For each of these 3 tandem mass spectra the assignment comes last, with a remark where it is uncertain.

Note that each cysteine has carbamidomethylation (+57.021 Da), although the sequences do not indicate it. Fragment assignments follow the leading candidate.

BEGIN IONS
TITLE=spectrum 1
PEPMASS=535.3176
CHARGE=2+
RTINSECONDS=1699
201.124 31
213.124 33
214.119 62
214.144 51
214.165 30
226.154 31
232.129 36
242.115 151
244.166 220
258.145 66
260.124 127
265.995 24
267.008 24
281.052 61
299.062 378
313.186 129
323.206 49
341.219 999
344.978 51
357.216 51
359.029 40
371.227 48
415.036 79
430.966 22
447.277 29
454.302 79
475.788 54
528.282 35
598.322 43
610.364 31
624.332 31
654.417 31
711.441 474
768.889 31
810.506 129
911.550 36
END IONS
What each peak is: y2 (244.17), y3 (341.22), y4 (454.30), y5 (654.42), y6 (711.44), y7 (810.51), y8 (911.55), b3 (260.12), y2-H2O (226.15), y3-H2O (323.21), y8-H2O(2+) (447.28), y9-H2O(2+) (475.79), b3-H2O (242.12), b6-H2O (598.32), a3 (232.13), int. TV (201.12), int. GK(+72.02) (258.15), int. VGK(+72.02) (357.22), int. GK(+72.02)L (371.23)
Call: TGTVGK(+72.02)LPPK
Confidence in the match: more likely than not, 75%

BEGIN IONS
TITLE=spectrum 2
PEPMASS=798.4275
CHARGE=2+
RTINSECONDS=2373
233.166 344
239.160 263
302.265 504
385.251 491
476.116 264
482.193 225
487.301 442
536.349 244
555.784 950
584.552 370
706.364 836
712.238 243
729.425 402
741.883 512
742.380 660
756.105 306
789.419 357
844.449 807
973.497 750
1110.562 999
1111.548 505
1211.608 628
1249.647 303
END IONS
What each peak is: y4 (487.30), y6 (729.43), y7 (844.45), y8 (973.50), y9 (1110.56), y9(2+) (555.78), y10 (1211.61), y11(2+) (706.36), y12(2+) (741.88), b3 (385.25), prec-H2O(2+) (789.42), y12(2+) 13C (742.38)
Call: IAK(+72.02)THEDIEAQIR
Confidence in the match: more likely than not, 75%

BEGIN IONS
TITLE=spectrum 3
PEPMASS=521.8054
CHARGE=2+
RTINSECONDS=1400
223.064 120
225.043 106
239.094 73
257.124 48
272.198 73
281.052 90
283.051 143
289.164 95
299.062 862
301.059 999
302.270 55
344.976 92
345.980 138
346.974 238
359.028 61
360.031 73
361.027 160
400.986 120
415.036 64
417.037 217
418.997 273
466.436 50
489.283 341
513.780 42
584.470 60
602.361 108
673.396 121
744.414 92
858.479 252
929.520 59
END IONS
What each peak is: y3 (289.16), y4 (489.28), y5 (602.36), y6 (673.40), y9 (858.48), y10 (929.52)
Call: LAGGAAIK(+72.02)GGR
Confidence in the match: more likely than not, 75%

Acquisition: Organism: Homo sapiens. Experimental condition: strain: HepG2; material: cells; health: hepatoblastoma; genotype: SIRT1 knockout; extract: lysine lactylation peptide enrichment (pan anti-Kla). The protein sample was treated with trypsin for digestion. MS/MS on Q Exactive HF, fragmentation by HCD.